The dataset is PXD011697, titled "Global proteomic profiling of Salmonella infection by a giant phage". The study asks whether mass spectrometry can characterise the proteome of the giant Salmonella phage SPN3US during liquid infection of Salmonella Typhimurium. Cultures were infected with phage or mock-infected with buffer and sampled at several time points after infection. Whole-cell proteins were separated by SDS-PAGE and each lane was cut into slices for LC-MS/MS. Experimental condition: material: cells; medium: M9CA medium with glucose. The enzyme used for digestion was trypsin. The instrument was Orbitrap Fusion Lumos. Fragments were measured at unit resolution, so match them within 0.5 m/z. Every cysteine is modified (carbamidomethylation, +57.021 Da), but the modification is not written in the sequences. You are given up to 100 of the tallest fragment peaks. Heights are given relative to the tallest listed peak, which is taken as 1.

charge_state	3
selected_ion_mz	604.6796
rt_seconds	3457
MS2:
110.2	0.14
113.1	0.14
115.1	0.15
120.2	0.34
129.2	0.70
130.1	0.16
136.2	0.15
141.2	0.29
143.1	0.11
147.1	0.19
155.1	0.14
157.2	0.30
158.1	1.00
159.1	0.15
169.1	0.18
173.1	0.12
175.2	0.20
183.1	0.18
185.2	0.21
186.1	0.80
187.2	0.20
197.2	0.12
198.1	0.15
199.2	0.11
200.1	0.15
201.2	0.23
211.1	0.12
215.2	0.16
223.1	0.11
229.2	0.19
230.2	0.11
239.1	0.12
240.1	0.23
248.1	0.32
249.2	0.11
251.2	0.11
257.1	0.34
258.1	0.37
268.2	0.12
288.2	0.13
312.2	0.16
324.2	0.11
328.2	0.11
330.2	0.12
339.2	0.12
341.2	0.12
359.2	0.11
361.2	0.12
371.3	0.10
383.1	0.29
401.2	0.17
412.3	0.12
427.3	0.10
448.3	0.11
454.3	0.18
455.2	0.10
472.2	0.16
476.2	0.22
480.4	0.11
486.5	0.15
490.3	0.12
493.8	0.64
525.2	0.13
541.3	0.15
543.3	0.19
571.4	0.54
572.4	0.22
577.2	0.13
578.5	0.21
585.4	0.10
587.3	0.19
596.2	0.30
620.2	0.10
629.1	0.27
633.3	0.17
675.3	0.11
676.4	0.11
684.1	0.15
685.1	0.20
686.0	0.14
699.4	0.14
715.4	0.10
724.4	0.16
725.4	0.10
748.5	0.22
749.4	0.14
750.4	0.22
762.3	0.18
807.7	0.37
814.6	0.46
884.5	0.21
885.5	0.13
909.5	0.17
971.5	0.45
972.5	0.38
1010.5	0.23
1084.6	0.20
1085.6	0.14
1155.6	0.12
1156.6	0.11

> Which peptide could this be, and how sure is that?
NAAADLTAISGQKPLITK, very strong, 99%

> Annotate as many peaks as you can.
y1-H2O or b3^2 at 129.2, y1 at 147.1, a2 at 158.1, b2 at 186.1, b3-H2O at 239.1, y2 at 248.1, b3 at 257.1, b4 at 328.2, y3 at 361.2, y9^2 at 486.5, y10^2 or y16^3 at 543.3, y5 at 571.4, y5 isotope at 572.4, y11^2 at 578.5, y12^2 at 629.1, y6 at 699.4, y8 at 884.5, y8 isotope at 885.5, y9 at 971.5, y10 at 1084.6, y10 isotope at 1085.6, y11 at 1155.6, y11 isotope at 1156.6

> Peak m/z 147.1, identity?
The signal at m/z 147.1 corresponds to y1, namely the last residue (K), charge 1+.